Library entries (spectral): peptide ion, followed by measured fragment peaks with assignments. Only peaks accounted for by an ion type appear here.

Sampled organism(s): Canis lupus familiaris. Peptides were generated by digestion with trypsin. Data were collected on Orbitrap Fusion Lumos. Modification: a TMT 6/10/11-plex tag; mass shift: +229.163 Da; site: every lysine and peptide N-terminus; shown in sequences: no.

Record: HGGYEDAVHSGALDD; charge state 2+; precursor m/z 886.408
[
110.0710: 334 <imm(H)>
216.0974: 62 <int SGA>
225.0979: 243 <int HS>
230.1701: 301 <cleaved tag>
329.1831: 73 <int SGAL>
353.1559: 123 <int HSGA>
367.2292: 213 <b1>
424.2526: 85 <b2>
480.2252: 292 <b7 2+>
598.2874: 88 <b9 2+>
641.8077: 98 <b10 2+>
644.3356: 114 <b4>
661.3082: 203 <b11-H2O 2+>
670.3162: 161 <b11 2+>
705.8357: 149 <b12 2+>
714.3050: 182 <y7>
773.3748: 86 <b5>
888.4053: 722 <b6>
931.4490: 140 <a7>
959.4418: 711 <b7>
1030.5164: 316 <a8>
1058.5112: 999 <b8>
]
P(correct): 0.99

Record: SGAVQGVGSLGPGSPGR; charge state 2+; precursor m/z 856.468
[
230.1693: 999 <cleaved tag>
289.2065: 325 <a1>
312.1657: 497 <y3-NH3>
317.2006: 227 <b1>
329.1920: 253 <y3>
374.2238: 188 <b2>
417.2645: 273 <a3>
445.2597: 730 <b3>
544.3281: 546 <b4>
627.3203: 239 <y7>
672.3903: 361 <b5>
729.4057: 321 <b6>
847.9632: 501 <precursor-NH3 2+>
884.4633: 261 <y10>
1040.5504: 251 <y12>
1168.6125: 279 <y13>
]
P(correct): 0.99

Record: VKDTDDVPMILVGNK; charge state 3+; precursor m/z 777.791
[
201.1051: 55 <int PM-CO>
227.1752: 22 <int IL>
229.1003: 99 <int PM>
230.1698: 224 <cleaved tag>
342.1844: 106 <int PMI>
343.7506: 29 <b2 2+>
376.2757: 117 <y1>
455.2687: 35 <int PMIL>
490.3194: 64 <y2>
547.3410: 382 <y3>
557.8132: 58 <b6-H2O 2+>
607.8422: 34 <b7-NH3 2+>
646.4094: 264 <y4>
759.4922: 170 <y5>
801.5228: 188 <b3>
872.5768: 56 <y6>
1003.6183: 41 <y7>
1017.6013: 169 <b5>
1100.6703: 74 <y8>
1132.6268: 999 <b6>
1231.6942: 352 <b7>
1328.7476: 205 <b8>
1459.7898: 176 <b9>
1572.8722: 57 <b10>
]
P(correct): 0.99

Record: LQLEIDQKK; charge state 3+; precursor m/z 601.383
[
230.1700: 999 <cleaved tag>
315.2593: 150 <a1>
343.2541: 240 <b1>
367.2712: 63 <y2 2+>
376.2756: 332 <y1>
422.7871: 77 <y3-NH3 2+>
443.3204: 67 <a2>
471.3125: 187 <b2>
480.3013: 54 <y4-NH3 2+>
545.3552: 86 <y5 2+>
584.3992: 73 <b3>
609.8758: 146 <y6 2+>
713.4399: 164 <b4>
730.4489: 100 <y8 2+>
733.5358: 50 <y2>
826.5223: 75 <b5>
861.5922: 617 <y3>
941.5511: 383 <b6>
1218.7358: 65 <y6>
]
P(correct): 0.99